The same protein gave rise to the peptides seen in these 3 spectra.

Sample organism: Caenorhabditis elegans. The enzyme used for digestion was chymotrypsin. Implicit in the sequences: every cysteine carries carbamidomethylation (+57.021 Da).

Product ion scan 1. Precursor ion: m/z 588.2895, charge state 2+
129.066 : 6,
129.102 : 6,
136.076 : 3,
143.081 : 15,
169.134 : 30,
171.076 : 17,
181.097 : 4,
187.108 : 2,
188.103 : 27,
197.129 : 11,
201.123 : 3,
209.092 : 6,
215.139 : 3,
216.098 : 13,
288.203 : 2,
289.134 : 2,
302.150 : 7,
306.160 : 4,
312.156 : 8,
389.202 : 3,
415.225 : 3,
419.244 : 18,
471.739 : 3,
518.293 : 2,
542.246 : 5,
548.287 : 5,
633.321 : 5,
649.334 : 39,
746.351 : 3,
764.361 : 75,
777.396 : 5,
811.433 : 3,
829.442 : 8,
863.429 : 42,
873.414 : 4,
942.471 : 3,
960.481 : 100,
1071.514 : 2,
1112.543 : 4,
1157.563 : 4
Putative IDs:
- NTPVDTEIRM 99%
Peaks accounted for:
169.134 internal-PV-CO
188.103 a2
197.129 internal-PV
216.098 b2
289.134 y2-NH3
306.160 y2
312.156 internal-PVD
419.244 y3
471.739 y8-H2O²⁺
542.246 internal-PVDTE
548.287 y4
649.334 y5
746.351 y6-H2O
764.361 y6
863.429 y7
942.471 y8-H2O
960.481 y8

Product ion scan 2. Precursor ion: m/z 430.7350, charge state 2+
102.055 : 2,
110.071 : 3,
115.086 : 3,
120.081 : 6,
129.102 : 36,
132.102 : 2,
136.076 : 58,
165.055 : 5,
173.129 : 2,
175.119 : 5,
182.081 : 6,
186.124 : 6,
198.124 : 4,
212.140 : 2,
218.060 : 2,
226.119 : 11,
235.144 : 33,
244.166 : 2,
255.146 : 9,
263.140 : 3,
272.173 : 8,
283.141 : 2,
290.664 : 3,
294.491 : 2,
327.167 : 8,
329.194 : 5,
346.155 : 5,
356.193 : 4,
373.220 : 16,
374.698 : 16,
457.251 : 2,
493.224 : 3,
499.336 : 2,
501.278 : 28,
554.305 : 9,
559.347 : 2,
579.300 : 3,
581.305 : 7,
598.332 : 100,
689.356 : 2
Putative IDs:
- VYPQTPR 99%
Peaks accounted for:
136.076 Imm-Y
175.119 y1
198.124 internal-PQ-CO
226.119 internal-PQ
235.144 a2
255.146 y2-NH3
263.140 b2
272.173 y2
290.664 y5-H2O²⁺
327.167 internal-PQT
356.193 y3-NH3
373.220 y3
501.278 y4
581.305 y5-NH3
598.332 y5

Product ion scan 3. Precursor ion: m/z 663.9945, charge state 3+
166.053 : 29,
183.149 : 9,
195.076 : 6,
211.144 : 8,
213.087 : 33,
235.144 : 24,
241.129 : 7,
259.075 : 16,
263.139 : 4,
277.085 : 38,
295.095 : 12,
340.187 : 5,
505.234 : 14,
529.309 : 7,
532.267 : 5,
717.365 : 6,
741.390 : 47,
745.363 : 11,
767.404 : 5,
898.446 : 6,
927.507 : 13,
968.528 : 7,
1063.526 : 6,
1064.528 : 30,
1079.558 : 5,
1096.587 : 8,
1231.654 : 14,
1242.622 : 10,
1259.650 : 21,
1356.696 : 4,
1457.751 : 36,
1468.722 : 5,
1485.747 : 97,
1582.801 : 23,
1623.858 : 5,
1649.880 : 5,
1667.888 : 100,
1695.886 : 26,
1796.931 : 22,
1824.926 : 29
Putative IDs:
- TRTVAPDARQYPEPIEM[Oxidation] 99%
Peaks accounted for:
166.053 y1
183.149 internal-PI-CO
211.144 internal-PI
213.087 internal-PD
241.129 b2-NH3
277.085 y2-H2O
295.095 y2
340.187 internal-EPI
505.234 y4
529.309 b5
741.390 b7
968.528 b9
1079.558 b10-NH3
1096.587 b10
1231.654 a11
1242.622 b11-NH3
1259.650 b11
1356.696 b12
1457.751 a13
1468.722 b13-NH3
1485.747 b13
1582.801 b14
1667.888 a15
1695.886 b15
1796.931 a16
1824.926 b16

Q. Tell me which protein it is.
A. Vitellogenin-6 (vit-6, P18948).